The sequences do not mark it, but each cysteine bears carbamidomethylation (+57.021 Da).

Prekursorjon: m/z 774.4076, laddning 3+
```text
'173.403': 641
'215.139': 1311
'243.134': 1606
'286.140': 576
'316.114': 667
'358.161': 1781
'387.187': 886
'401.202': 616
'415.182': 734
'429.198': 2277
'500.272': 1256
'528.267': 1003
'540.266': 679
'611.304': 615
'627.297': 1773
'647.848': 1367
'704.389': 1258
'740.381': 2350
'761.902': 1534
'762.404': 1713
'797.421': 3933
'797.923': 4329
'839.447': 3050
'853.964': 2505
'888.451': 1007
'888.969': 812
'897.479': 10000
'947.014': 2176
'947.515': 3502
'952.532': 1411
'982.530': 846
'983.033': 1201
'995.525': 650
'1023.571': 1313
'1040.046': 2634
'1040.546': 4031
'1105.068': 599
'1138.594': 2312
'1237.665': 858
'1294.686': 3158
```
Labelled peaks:
* 540.266 = y5
* 627.297 = y6
* 740.381 = y7
* 839.447 = y8
* 952.532 = y9
* 1023.571 = y10
* 1138.594 = y11
* 1237.665 = y12
* 1294.686 = y13
* 647.848 = y13(2+)
* 704.389 = y14(2+)
* 761.902 = y15(2+)
* 797.421 = y16(2+)
* 853.964 = y17(2+)
* 897.479 = y18(2+)
* 947.014 = y19(2+)
* 982.530 = y20(2+)
* 1040.046 = y21(2+)
* 243.134 = b2
* 358.161 = b3
* 429.198 = b4
* 528.267 = b5
* 888.969 = y18-17(2+)
* 215.139 = a2
* 401.202 = a4
* 500.272 = a5
* 286.140 = int DAV
* 316.114 = int EDA
* 387.187 = int SLAD
* 415.182 = int EDAV
* 762.404 = y15(2+) isotope
* 797.923 = y16(2+) isotope
* 947.515 = y19(2+) isotope
* 983.033 = y20(2+) isotope
* 1040.546 = y21(2+) isotope
Candidate peptides:
#1 LEDAVSLADIGVDAIVLSNHGGR - 0.99
Mods: none; Bond coverage: 17 of 22; Protein match: (S)-mandelate dehydrogenase (mdlB2, A0A0D8FUE4); Residues: 280-302; Species: Ferrimicrobium acidiphilum; Observed mass: 2320.201 Da; Order not shown by the fragments: L1-E2, N19-R23

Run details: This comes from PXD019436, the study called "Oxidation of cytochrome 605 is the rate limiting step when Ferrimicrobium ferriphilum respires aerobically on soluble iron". Organism of origin: Ferrimicrobium acidiphilum DSM 19497. Experimental condition: strain: DSM 19497; material: cells. Digested with trypsin. Precursors were fragmented using HCD; instrument: Orbitrap Fusion.